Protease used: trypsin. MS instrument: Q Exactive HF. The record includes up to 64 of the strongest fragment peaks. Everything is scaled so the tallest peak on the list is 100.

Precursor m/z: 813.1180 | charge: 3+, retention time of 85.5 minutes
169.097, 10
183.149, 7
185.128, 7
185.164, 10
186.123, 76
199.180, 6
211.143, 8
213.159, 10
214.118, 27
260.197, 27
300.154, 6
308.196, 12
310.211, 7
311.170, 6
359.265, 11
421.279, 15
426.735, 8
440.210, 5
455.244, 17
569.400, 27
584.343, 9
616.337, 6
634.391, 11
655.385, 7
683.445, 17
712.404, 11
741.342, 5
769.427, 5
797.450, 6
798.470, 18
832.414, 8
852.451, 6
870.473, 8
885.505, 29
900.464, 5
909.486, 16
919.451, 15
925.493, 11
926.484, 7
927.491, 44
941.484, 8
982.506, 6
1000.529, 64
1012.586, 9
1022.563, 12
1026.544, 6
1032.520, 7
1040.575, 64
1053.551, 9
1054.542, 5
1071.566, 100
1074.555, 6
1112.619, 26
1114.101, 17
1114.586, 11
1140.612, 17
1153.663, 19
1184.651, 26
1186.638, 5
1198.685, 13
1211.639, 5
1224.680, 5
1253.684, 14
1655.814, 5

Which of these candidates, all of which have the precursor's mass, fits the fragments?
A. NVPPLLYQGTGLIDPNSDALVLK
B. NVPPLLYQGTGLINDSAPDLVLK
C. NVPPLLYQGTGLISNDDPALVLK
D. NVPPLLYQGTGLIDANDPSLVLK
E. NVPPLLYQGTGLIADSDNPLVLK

NVPPLLYQGTGLIADSDNPLVLK, option E.

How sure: very strong
Annotation: 1071.566 is y10 | 186.123 is a2 | 1000.529 is y9 | 885.505 is y8 | 214.118 is b2 | 260.197 is y2 | 569.400 is y5 | 1112.619 is y21++ | 1184.651 is y11 | 798.470 is y7 | 1140.612 is b11 | 683.445 is y6 | 421.279 is internal PPLL | 1253.684 is b12 | 308.196 is internal PPL | 634.391 is b6 | 712.404 is internal PPLLYQ | 359.265 is y3 | 213.159 is internal LV | 185.164 is internal LV-CO | 584.343 is internal PPLLY | 1053.551 is y10-H2O | 211.143 is internal PL | 183.149 is internal PL-CO | 185.128 is internal IA | 310.211 is internal PLV | 311.170 is b3 | 797.450 is b7 | 300.154 is internal IAD | 440.210 is internal DNPL | 1054.542 is y10-NH3